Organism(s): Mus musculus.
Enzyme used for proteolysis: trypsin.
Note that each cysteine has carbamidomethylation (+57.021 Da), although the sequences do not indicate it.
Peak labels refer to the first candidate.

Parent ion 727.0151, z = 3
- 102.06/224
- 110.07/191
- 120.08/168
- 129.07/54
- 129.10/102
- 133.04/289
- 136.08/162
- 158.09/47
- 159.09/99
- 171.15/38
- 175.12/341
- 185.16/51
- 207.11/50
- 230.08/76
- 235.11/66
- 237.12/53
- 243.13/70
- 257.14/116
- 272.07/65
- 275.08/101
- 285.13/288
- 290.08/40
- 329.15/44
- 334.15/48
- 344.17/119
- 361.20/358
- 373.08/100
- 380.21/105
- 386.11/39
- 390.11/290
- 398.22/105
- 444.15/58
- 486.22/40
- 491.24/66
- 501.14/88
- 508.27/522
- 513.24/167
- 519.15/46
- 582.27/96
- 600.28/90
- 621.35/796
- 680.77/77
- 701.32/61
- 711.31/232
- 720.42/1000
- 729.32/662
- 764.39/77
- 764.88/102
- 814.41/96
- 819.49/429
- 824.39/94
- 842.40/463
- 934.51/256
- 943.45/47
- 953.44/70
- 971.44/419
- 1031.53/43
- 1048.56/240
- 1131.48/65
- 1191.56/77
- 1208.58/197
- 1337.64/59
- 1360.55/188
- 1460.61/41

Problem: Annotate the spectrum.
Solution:
- y1, 175.12
- y2, 361.20
- y3, 508.27
- y4, 621.35
- y5, 720.42
- y6, 819.49
- y7, 934.51
- y8, 1048.56
- y9, 1208.58
- y10, 1337.64
- b2, 285.13
- b3, 398.22
- b4, 513.24
- b5, 600.28
- b6, 729.32
- b7, 842.40
- b8, 971.44
- b8++, 486.22
- b9, 1131.48
- b11, 1360.55
- b11++, 680.77
- y1-NH3, 158.09
- y2-NH3, 344.17
- y3-NH3, 491.24
- y8-NH3, 1031.53
- y9-NH3, 1191.56
- b3-H2O, 380.21
- b5-H2O, 582.27
- b6-H2O, 711.31
- b7-H2O, 824.39
- b8-H2O, 953.44
- a2, 257.14
- a6, 701.32
- a7, 814.41
- a8, 943.45
- int(ND), 230.08
- int(EL), 243.13
- int(EC-H2O), 272.07
- int(CN), 275.08
- int(EC), 290.08
- int(NDV), 329.15
- int(FW), 334.15
- int(CND), 390.11
- int(ECND), 519.15
- Imm-E, 102.06
- Imm-H, 110.07
- Imm-F, 120.08
- Imm-C(cam), 133.04
- Imm-W, 159.09

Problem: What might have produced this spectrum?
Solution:
1) HFIDSELECNDVVLFWR	0.99

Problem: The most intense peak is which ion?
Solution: m/z 720.42 corresponds to y5, i.e. the last 5 residues (VLFWR), charge 1+.

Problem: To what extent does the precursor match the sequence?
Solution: The error is +1.4 ppm, given a calculated m/z of 727.0141.

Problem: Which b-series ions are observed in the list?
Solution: b2, b3, b4, b5, b6, b7, b8, b9 and b11.

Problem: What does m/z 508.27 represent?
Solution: It is y3 at m/z 508.27: the last 3 residues (FWR), charge 1+.